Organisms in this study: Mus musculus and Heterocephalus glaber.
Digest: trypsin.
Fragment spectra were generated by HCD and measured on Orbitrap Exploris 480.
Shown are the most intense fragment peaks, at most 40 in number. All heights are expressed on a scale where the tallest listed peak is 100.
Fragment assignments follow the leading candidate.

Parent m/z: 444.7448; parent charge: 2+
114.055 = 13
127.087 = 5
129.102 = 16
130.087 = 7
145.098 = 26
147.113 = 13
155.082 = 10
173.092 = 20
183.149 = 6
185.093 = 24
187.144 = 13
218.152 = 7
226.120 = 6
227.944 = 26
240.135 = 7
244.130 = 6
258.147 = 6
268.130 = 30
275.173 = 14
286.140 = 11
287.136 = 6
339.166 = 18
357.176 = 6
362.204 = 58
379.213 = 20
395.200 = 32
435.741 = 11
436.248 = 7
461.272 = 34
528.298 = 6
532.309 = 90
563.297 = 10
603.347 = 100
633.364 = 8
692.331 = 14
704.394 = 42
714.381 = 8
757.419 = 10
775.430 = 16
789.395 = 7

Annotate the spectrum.
114.055  b1
129.102  y1-H2O
130.087  y1-NH3
145.098  int AT-CO
147.113  y1
155.082  int AT-H2O
173.092  int AT
185.093  b2
218.152  y2
226.120  int ATA-H2O
244.130  int ATA
258.147  a3
268.130  b3-H2O
275.173  y3
286.140  b3
339.166  b4-H2O
357.176  b4
362.204  y4
379.213  y9-H2O++
435.741  prec-H2O++
461.272  y5
532.309  y6
603.347  y7
704.394  y8
757.419  y9-H2O
775.430  y9

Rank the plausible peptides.
(+42.01)-AATAAVSGAK (confidence 0.99)

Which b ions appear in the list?
b1, b2, b3 and b4.